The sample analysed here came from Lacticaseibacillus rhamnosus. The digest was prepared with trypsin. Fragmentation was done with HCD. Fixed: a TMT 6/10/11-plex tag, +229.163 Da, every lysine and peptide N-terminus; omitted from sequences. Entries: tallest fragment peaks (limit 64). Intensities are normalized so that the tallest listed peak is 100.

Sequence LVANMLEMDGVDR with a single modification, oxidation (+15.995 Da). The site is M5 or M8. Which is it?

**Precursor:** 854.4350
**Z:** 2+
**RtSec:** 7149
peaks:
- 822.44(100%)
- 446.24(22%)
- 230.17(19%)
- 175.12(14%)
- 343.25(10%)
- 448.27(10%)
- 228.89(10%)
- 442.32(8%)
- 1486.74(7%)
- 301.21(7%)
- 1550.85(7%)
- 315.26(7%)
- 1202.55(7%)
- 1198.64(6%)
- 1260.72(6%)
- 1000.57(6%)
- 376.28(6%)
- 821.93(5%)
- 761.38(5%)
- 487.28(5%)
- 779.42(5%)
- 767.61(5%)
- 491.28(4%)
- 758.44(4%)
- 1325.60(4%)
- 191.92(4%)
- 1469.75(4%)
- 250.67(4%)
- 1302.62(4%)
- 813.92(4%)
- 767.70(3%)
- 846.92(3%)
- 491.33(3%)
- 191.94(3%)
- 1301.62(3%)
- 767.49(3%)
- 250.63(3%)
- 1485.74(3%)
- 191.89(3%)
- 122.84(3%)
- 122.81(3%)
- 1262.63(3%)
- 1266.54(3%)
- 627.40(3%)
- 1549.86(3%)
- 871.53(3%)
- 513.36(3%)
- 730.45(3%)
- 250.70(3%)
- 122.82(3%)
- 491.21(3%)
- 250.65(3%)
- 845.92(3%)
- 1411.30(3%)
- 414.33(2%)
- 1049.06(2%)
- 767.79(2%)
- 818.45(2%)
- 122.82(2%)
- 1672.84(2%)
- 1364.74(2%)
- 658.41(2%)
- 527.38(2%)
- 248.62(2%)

Answer: M8 (LVANMLEM(ox)DGVDR). When tested against b5 at 758.44, b6 at 871.53 and b7 at 1000.57, the placement at M8 holds and the placement at M5 does not.

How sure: almost certain, 99%
Ion assignments: 175.12: y1 | 446.24: y4 | 1266.54: y11 | 343.25: b1 | 442.32: b2 | 513.36: b3 | 627.40: b4 | 758.44: b5 | 871.53: b6 | 1000.57: b7 | 1262.63: b9 | 1202.55: y11-CH4SO | 1301.62: y12-CH4SO | 1198.64: b9-CH4SO | 1302.62: b10-NH3 | 1469.75: b12-CH4SO | 315.26: a1 | 414.33: a2 | 730.45: a5 | 822.44: precursor-CH4SO 2+ | 845.92: precursor-NH3 2+ | 230.17: tag ion